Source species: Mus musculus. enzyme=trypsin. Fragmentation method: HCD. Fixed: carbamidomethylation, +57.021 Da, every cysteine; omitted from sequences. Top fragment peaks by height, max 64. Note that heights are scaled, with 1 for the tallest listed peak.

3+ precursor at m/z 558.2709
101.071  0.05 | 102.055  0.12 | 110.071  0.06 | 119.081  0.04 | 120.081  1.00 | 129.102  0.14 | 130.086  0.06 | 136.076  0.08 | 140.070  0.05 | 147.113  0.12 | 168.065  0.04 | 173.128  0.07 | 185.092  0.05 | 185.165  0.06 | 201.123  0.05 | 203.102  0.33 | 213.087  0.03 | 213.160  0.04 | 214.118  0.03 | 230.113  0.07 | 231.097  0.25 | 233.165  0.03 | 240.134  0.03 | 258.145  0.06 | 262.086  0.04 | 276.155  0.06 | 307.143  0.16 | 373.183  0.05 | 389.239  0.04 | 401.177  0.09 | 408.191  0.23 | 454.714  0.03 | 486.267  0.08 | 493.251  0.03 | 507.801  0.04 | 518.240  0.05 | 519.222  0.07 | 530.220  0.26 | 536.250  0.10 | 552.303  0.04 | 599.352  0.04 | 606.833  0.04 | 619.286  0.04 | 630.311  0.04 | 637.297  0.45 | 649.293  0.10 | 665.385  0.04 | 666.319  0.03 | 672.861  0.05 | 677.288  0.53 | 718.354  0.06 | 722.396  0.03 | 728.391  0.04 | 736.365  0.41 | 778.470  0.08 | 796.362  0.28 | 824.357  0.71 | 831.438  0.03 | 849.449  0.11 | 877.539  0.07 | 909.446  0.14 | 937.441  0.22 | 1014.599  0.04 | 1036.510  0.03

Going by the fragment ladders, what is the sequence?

The precursor m/z of 558.2709 at charge 3+ translates to a neutral mass of 1671.791 Da.

y ladder, read from the C-terminal end, beginning with water plus a proton (19.018):
y1 147.113: +128.095 = K
y2 307.143: +160.030 = C(+57.02)
y3 408.191: +101.048 = T
y4 536.250: +128.059 = Q
y5 637.297: +101.047 = T
y6 736.365: +99.068 = V
y7 849.449: +113.084 = L/I
Intact peptide (MH+) less the final y ion: 823.35 = a gap of unknown composition

The b ions, taken from the N-terminus, build up from a proton (1.007):
b? 401.177: +400.170 = a gap of unknown composition
b? 530.220: +129.043 = E
b? 677.288: +147.068 = F
b? 824.357: +147.069 = F
b? 937.441: +113.084 = L/I
b? 1036.510: +99.069 = V

Sequence with mass gaps: {400.170}EFFLVTQTCK. L is written for L/I.

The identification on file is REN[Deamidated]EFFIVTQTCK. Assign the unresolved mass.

REN[Deamidated] accounts for the 400.170 gap (calc. 400.171).
Total: 1671.793 Da calculated, 1671.791 Da from the precursor.

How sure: 0.98
Interpreted peaks: imm. F at 120.081, b6 at 824.357, b5 at 677.288, y5 at 637.297, y6 at 736.365, a6 at 796.362, b4 at 530.220, y3 at 408.191, b7 at 937.441, y2 at 307.143, a7 at 909.446, y1-H2O at 129.102, y1 at 147.113, imm. E at 102.055, y7 at 849.449, a5 at 649.293, y4 at 536.250, b3 at 401.177, internal-VT-CO at 173.128, y4-NH3 at 519.222, internal-TQ at 230.113, internal-IV-CO at 185.165, y6-H2O at 718.354, y1-NH3 at 130.086, a3 at 373.183, internal-VT at 201.123, y4-H2O at 518.240, imm. Q at 101.071, y5-H2O at 619.286, internal-TC at 262.086, internal-IV at 213.160, b8 at 1036.510, y7-H2O at 831.438